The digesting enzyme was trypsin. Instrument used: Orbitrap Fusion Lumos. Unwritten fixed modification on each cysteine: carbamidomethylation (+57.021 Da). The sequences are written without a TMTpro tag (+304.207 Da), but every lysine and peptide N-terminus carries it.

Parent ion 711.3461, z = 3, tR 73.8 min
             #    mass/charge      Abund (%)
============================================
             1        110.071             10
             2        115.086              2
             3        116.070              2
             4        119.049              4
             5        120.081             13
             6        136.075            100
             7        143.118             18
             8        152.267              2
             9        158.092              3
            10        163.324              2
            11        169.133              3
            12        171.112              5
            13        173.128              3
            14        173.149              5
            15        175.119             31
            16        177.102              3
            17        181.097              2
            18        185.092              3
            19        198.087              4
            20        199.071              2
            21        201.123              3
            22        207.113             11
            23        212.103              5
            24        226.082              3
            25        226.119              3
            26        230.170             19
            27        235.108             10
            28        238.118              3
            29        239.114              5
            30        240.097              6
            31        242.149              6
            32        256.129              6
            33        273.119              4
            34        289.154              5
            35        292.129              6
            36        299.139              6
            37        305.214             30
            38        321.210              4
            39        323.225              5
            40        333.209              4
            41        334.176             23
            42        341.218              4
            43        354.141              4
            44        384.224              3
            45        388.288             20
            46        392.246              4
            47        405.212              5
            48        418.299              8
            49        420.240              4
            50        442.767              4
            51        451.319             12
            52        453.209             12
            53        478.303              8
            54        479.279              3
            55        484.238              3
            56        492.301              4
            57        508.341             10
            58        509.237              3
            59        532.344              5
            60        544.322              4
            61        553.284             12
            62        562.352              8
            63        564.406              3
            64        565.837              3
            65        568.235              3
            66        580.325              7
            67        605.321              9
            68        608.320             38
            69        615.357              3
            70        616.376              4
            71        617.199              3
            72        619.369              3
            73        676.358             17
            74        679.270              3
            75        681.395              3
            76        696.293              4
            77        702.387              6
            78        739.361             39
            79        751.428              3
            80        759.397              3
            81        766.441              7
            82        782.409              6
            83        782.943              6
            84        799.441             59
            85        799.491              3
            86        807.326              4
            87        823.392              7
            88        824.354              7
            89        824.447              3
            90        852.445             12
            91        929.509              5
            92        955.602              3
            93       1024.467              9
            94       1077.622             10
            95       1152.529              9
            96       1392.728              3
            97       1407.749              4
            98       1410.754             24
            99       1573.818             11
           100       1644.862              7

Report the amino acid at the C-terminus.
That is arginine (R).

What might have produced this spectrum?
SSEMLQQSLQQDYDR
Est. probability: 99%

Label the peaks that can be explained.
136.075  imm(Y)
739.361  b4
608.320  b3
175.119  y1
305.214  whole tag
852.445  b5
453.209  y3
1024.467  y8
1152.529  y9
580.325  a3
824.354  y6
392.246  b1
696.293  y5
273.119  y2-NH3
807.326  y6-NH3
679.270  y5-NH3
568.235  y4
479.279  b2
824.447  a5
158.092  y1-NH3

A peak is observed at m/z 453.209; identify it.
m/z 453.209: y3, the last 3 residues (YDR), charge 1+.

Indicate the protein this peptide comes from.
Lysine-rich nucleolar protein 1 (Knop1, Q9Z2Q2), residues 428 to 442.

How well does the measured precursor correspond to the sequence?
Compared with the calculated m/z (711.3465), the error amounts to -0.5 ppm.

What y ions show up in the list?
y1, y3, y4, y5, y6, y8 and y9.